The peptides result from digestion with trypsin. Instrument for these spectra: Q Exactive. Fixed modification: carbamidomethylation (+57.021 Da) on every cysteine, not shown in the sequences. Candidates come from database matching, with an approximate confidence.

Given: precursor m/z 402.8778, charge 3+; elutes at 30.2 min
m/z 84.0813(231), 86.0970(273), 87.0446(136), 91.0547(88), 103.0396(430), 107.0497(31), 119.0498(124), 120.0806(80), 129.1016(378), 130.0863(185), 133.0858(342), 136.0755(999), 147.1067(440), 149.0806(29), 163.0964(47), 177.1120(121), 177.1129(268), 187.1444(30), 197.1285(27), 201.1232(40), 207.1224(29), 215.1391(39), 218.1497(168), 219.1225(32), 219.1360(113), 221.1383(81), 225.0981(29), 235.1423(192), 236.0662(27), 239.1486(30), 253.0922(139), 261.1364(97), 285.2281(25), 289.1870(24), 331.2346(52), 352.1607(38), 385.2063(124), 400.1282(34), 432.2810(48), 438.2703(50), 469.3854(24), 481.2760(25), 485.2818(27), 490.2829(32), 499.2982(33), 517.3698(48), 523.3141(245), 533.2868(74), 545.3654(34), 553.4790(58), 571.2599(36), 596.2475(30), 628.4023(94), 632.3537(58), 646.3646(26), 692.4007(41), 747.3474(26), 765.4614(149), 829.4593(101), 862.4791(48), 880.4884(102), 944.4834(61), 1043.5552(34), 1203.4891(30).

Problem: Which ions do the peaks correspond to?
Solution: 218.1497 y2, 331.2346 y3, 432.2810 y4, 545.3654 y5, 692.4007 y6, 829.4593 y7, 944.4834 y8, 1043.5552 y9, 129.1016 y1-H2O, 130.0863 y1-NH3, 201.1232 y2-NH3, 628.4023 y6-CH4SO, 765.4614 y7-CH4SO, 880.4884 y8-CH4SO, 235.1423 a2, 352.1607 int VDH, 400.1282 int DHM(+15.99), 84.0813 imm. K-NH3, 86.0970 imm. L/I, 136.0755 imm. Y

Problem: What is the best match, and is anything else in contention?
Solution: YVDHM(+15.99)ITLAK, high, 99%

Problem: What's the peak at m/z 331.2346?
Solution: For m/z 331.2346, the assignment is y3: the last 3 residues (LAK), charge 1+.